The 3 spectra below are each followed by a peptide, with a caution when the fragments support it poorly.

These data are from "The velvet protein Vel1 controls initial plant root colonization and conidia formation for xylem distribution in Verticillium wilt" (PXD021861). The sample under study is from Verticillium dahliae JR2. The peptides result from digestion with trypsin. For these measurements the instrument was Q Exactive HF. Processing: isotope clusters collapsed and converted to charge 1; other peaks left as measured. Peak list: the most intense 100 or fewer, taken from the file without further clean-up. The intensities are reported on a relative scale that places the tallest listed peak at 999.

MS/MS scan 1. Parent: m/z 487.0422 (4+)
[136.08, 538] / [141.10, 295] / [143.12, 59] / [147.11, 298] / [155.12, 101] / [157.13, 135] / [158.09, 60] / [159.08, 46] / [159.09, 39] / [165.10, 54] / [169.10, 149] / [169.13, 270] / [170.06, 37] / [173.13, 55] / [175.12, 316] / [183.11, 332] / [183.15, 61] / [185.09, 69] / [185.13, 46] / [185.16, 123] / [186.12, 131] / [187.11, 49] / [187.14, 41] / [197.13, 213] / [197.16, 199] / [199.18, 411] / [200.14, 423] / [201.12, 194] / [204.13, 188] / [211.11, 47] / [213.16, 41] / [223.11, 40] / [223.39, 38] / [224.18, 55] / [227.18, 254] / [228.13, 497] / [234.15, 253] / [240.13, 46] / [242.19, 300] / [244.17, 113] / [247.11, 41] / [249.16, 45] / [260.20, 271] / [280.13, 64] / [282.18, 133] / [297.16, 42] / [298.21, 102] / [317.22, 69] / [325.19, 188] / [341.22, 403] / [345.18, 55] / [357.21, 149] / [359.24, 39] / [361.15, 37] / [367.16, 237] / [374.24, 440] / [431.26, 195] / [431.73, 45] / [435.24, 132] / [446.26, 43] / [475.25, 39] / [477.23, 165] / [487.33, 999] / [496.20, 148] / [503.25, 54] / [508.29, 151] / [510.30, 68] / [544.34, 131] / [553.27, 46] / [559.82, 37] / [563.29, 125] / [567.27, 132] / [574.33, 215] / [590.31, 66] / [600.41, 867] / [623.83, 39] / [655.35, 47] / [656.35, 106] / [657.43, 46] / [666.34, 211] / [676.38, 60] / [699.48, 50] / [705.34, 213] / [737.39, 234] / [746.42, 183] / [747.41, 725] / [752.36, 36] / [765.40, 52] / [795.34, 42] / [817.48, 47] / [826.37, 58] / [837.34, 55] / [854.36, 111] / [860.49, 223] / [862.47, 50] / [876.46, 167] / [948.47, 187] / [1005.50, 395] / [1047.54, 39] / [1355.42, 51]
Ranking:
* [Carbamidomethyl]-KIPVQKPGPDEVLINIK: very low
* K[Carbamidomethyl]IPVQKPGPDEVLINIK: very low
Interpreted peaks (best match): y1 (147.11), y2 (260.20), y3 (374.24), y4(2+) (244.17), y5 (600.41), y6 (699.48), b1 (186.12), y2-H2O (242.19), y3-NH3 (357.21), b2-NH3 (282.18), b2-H2O(2+) (141.10)

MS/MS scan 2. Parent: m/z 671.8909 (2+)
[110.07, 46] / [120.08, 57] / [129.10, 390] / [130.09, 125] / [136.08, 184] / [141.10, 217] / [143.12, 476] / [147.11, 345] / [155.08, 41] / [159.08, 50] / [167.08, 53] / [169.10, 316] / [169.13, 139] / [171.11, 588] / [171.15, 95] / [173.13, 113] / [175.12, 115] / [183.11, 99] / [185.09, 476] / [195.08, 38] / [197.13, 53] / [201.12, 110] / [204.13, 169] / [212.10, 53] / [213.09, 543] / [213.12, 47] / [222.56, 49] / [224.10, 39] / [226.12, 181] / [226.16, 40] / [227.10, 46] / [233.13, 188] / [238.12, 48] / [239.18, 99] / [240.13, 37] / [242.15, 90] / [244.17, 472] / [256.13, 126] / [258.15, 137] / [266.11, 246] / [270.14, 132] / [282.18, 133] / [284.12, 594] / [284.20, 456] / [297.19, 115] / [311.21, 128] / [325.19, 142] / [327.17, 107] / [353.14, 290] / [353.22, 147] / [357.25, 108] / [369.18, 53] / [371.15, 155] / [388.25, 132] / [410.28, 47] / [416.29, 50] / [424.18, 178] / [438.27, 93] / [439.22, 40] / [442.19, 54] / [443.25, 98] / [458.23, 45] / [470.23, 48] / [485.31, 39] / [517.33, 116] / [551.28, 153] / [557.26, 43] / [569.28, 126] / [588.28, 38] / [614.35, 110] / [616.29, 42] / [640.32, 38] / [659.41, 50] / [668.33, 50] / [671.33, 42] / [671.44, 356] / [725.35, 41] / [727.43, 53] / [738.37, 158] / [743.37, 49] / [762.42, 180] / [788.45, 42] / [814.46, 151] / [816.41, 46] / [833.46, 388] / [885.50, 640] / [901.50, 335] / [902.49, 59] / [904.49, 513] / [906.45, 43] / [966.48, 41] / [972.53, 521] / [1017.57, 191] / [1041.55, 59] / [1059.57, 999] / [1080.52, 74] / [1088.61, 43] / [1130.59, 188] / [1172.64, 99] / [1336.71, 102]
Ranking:
* VGPALAAGC[Carbamidomethyl]TVVVK at M+1: fairly high
Mods: carbamidomethylation on C9 | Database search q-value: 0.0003 | Protein match: Succinate-semialdehyde dehydrogenase (BJF96_g9583, A0A2J8BQQ1)
Interpreted peaks: y1 (147.11), y7 (762.42), y8 (833.46), y9 (904.49), y10 (1017.57), y11 (1088.61), b4 (325.19), b5 (438.27), y1-NH3 (130.09), a2 (129.10), a3 (226.16), a4 (297.19)

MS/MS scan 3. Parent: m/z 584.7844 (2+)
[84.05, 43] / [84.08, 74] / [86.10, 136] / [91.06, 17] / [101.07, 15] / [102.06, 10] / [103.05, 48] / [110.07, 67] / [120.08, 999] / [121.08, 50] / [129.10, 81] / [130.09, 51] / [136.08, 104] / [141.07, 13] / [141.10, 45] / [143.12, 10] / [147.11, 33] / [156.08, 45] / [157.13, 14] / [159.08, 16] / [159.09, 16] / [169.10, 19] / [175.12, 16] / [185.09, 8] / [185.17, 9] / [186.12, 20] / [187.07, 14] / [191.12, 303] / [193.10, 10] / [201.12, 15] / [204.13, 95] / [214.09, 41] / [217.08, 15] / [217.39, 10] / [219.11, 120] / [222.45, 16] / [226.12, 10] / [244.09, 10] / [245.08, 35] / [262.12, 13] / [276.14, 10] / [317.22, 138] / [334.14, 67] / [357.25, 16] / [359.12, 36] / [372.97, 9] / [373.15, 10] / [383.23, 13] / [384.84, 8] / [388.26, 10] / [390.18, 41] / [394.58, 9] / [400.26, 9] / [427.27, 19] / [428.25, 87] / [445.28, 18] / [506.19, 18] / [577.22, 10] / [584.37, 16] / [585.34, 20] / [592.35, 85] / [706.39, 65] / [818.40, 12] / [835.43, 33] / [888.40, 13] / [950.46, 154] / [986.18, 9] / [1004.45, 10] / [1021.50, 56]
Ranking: none found